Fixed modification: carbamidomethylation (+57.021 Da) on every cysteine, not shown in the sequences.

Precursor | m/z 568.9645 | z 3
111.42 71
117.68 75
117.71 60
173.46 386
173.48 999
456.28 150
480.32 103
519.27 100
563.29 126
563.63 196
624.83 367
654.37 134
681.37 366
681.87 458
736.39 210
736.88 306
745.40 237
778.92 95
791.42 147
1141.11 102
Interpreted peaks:
ion	m/z
y11++ isotope	681.87
y10++	624.83
y11++	681.37
y12-NH3++	736.88
y12++	745.40
y12-H2O++	736.39
p-NH3+++ isotope	563.63
y6	791.42
y5	654.37
p-NH3+++	563.29
Proposed sequence: NTQLTNELHHLQTR (confidence 90%)
Mods: none
Elemental formula: C71H117N25O24
Calculated mass: 1703.8703 Da
Precursor mass error: +0.8 ppm
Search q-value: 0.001
Species: Schizosaccharomyces japonicus
Measured neutral mass: 1703.872 Da

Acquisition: This sample is of Schizosaccharomyces japonicus origin. Recorded for this sample: material: vegetative cells; genotype: Pab2-TurboID fusion; treatment: bait: Pab2-TurboID proximity labeling; extract: streptavidin enrichment of biotinylated proteins. enzyme=trypsin. Instrument: Orbitrap Fusion, HCD.